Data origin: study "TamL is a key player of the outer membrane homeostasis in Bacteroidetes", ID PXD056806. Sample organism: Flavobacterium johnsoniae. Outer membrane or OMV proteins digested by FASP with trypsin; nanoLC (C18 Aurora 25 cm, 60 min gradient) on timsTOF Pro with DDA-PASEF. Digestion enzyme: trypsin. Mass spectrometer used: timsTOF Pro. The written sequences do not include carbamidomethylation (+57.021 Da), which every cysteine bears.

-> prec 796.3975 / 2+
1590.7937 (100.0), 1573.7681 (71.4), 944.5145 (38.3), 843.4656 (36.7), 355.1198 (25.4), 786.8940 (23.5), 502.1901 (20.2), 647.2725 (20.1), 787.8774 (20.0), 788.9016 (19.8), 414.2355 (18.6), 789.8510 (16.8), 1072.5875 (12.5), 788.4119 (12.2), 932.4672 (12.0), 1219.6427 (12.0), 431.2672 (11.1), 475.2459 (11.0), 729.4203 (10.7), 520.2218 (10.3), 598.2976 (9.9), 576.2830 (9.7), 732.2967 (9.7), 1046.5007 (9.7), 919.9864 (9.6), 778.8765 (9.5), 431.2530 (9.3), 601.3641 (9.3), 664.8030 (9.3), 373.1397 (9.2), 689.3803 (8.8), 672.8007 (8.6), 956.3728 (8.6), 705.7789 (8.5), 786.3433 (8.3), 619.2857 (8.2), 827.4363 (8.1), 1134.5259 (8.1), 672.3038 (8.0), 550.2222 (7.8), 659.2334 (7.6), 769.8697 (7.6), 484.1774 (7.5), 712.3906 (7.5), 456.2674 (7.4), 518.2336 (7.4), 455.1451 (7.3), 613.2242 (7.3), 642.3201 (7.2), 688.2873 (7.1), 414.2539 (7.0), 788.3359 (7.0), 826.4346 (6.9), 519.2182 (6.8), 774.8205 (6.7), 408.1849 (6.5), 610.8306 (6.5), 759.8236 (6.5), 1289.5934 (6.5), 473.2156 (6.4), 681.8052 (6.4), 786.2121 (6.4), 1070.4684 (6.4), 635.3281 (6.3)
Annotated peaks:
mz,ion
431.27,y4
601.36,y6 +GI
729.42,y7 +Q
843.47,y8 +N
944.51,y9 +T
1072.59,y10 +Q
1219.64,y11 +F
519.22,b4
647.27,b5 +Q
414.24,y4-NH3
712.39,y7-NH3
826.43,y8-NH3
355.12,b3-NH3
502.19,b4-NH3
619.29,a5
786.89,precursor-H2O++
520.22,b4 iso1
827.44,y8-NH3 iso1
Peptide call: QENFQTNQGIQGVK as its M+1 isotope (favoured); QEDFQTNQGIQGVK (outside chance)